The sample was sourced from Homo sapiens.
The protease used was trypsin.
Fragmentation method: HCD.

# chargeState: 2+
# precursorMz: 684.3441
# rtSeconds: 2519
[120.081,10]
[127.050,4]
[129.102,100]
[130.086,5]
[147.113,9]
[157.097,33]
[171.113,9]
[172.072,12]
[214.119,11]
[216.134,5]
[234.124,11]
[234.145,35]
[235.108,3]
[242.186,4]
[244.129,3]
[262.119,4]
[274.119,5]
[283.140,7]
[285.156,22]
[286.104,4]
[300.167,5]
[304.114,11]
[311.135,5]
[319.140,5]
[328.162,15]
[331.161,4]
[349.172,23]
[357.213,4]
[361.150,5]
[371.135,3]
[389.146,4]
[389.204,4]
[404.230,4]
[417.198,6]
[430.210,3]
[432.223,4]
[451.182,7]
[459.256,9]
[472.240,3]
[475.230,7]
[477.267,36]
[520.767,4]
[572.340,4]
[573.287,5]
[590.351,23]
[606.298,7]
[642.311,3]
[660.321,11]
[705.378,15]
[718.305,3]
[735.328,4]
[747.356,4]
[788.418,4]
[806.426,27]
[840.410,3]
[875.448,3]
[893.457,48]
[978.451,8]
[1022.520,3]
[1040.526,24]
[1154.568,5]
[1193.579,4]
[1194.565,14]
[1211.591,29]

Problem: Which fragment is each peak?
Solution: 147.113: y(1) +K, 234.145: y(2) +S, 349.172: y(3) +D, 477.267: y(4) +K, 590.351: y(5) +I, 705.378: y(6) +D, 806.426: y(7) +T, 893.457: y(8) +S, 1040.526: y(9) +F, 520.767: y(9)^2, 1154.568: y(10) +N, 1211.591: y(11) +G, 606.298: y(11)^2, 157.097: b(1) +[+43.0058]-I, 214.119: b(2) +G, 328.162: b(3) +N, 475.230: b(4) +F, 130.086: y(1)-NH3, 216.134: y(2)-H2O, 331.161: y(3)-H2O, 459.256: y(4)-H2O, 572.340: y(5)-H2O, 788.418: y(7)-H2O, 875.448: y(8)-H2O, 1022.520: y(9)-H2O, 1193.579: y(11)-H2O, 1194.565: y(11)-NH3, 311.135: b(3)-NH3, 129.102: a(1), 300.167: a(3), 172.072: internal GN, 234.124: internal NF-CO, 235.108: internal FS, 242.186: internal IK, 244.129: internal KD, 262.119: internal NF, 286.104: internal STD-H2O, 304.114: internal STD, 319.140: internal GNF, 357.213: internal DIK, 417.198: internal STDI, 451.182: internal FSTD, 472.240: internal DIKD, 120.081: imm. F

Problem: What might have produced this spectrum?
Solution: [+43.0058]-IGNFSTDIKDSK, 99%

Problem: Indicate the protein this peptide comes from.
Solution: Plastin-2 (LCP1, P13796), residues 286 to 297.

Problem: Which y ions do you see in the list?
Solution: y1, y2, y3, y4, y5, y6, y7, y8, y9, y10 and y11.

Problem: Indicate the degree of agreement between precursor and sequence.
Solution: The theoretical m/z is 684.3437, which gives an error of +0.6 ppm.